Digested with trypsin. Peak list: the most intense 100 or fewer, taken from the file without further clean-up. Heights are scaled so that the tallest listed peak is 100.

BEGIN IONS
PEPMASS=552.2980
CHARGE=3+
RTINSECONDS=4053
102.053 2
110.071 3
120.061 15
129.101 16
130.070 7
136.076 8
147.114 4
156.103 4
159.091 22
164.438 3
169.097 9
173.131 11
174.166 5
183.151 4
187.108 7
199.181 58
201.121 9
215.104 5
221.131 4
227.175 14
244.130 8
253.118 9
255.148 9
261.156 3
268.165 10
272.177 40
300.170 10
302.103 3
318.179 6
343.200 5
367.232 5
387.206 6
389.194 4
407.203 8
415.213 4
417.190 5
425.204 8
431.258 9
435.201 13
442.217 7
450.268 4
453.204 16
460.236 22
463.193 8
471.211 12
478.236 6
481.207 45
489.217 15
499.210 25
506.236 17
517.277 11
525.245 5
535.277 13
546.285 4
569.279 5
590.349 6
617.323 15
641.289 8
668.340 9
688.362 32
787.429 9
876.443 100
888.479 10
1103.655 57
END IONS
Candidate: VDWPAVVTVAADLGNK (prob. 99%)
Mods: none | Elemental formula: C75H119N19O23 | Calculated monoisotopic mass: 1653.8726 Da | Cleavages seen: 12 of 15 | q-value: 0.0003
What each peak is:
m/z 129.101: y1-H2O+
m/z 147.114: y1+
m/z 159.091: immonium W
m/z 187.108: a2+
m/z 215.104: b2+
m/z 244.130: y2-NH3+
m/z 261.156: y2+
m/z 318.179: y3+
m/z 431.258: y4+
m/z 546.285: y5+
m/z 569.279: b5+
m/z 617.323: y6+
m/z 668.340: b6+
m/z 688.362: y7+
m/z 787.429: y8+
m/z 888.479: y9+